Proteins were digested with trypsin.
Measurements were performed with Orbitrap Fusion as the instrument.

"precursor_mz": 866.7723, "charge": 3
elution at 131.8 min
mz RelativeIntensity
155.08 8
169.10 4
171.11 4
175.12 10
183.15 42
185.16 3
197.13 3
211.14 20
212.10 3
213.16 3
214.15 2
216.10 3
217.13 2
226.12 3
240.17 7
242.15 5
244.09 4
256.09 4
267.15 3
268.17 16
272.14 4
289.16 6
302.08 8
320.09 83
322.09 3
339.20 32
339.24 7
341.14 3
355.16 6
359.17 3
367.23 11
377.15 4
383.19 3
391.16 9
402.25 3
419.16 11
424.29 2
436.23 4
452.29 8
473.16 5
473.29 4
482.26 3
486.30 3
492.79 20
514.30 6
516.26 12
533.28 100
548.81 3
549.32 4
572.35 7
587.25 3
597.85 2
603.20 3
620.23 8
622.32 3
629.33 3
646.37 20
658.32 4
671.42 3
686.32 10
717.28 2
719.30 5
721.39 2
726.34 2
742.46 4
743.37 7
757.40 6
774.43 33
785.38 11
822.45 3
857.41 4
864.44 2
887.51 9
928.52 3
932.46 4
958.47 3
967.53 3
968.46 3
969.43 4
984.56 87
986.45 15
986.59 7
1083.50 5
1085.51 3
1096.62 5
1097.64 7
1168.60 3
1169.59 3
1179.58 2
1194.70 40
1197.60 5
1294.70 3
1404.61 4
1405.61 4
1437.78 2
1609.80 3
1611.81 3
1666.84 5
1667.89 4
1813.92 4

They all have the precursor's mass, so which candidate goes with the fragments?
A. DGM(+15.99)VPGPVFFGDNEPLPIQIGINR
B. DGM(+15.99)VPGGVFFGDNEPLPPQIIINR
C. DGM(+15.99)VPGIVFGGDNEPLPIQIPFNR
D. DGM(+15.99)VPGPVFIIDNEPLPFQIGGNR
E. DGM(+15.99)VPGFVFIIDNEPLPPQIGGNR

DGM(+15.99)VPGIVFGGDNEPLPIQIPFNR, option C. Totals of matched b and y ions: 6 for A, 5 for B, 23 for C, 4 for D and 4 for E.

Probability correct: 99%
Explained peaks:
155.08	int(PG)
171.11	int(GI)
175.12	y1
183.15	int(PL-CO)
185.16	int(IV-CO)
197.13	int(VP)
211.14	int(PL)
213.16	int(IV)
214.15	int(IQ-CO)
216.10	int(NE-CO)
242.15	int(IQ)
244.09	int(NE)
256.09	b3-CH4SO
267.15	y4++
268.17	int(PGI)
272.14	y2-NH3
289.16	y2
302.08	b3-H2O
320.09	b3
339.20	int(PIQ)
341.14	int(NEP)
355.16	b4-CH4SO
359.17	int(PFN)
367.23	int(VPGI)
377.15	int(FGGD)
391.16	a4
419.16	b4
436.23	y3
452.29	int(LPIQ)
492.79	y8++
514.30	int(PGIVF)
516.26	y4-NH3
533.28	y4
549.32	y9++
597.85	y10++
622.32	b7-CH4SO
629.33	y5-NH3
646.37	y5
658.32	a7
686.32	b7
721.39	b8-CH4SO
757.40	y6-NH3
774.43	y6
785.38	b8
887.51	y7
932.46	b9
967.53	y8-NH3
984.56	y8
1097.64	y9
1194.70	y10
1404.61	b14
1405.61	b14 13C
1437.78	y12
1666.84	y15
1813.92	y16